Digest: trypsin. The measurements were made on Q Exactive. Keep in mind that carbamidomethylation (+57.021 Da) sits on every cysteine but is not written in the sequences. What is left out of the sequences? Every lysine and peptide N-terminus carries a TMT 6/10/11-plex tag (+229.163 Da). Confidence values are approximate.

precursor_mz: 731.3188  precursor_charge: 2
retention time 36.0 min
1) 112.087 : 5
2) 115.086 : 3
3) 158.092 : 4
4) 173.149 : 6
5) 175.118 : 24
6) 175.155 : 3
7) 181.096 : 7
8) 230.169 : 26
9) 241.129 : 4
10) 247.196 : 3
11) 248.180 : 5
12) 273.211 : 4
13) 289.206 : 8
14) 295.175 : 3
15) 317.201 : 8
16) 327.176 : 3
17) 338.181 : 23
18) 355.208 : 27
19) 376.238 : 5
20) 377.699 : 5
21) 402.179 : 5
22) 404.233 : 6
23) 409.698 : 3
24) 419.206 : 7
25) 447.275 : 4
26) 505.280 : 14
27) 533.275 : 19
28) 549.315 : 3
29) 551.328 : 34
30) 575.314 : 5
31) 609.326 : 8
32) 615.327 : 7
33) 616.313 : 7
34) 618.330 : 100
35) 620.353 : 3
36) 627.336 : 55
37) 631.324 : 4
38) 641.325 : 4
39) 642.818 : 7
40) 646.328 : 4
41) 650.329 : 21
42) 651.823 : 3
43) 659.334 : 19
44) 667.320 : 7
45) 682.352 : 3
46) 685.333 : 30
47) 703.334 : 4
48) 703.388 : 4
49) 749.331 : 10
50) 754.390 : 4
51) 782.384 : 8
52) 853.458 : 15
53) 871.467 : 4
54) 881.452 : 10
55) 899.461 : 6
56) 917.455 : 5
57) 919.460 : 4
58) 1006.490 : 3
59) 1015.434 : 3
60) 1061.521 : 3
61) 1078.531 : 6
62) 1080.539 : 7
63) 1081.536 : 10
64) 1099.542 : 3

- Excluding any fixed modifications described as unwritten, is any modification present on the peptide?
  Yes. Reportable: oxidation on M4, phosphorylation on S5 and oxidation on M9.

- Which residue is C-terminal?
  Arginine [R].

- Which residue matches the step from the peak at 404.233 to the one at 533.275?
  The separation is 129.042, consistent with glutamate (E) at residue mass 129.043.

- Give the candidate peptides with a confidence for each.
  SSEM[+15.9949]S[+79.9663]PVPM[+15.9949]R 0.99

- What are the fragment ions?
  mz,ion
112.087,immonium R-NH3
158.092,y1-NH3
175.118,y1
230.169,cleaved tag
289.206,a1
317.201,b1
355.208,y3-CH4SO
376.238,a2
402.179,y3-NH3
404.233,b2
419.206,y3
505.280,a3
533.275,b3
551.328,y5-CH4SO
615.327,y5
616.313,b4-CH4SO
749.331,b5-H3PO4

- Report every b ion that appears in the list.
  b1, b2 and b3.

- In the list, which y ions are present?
  y1, y3 and y5.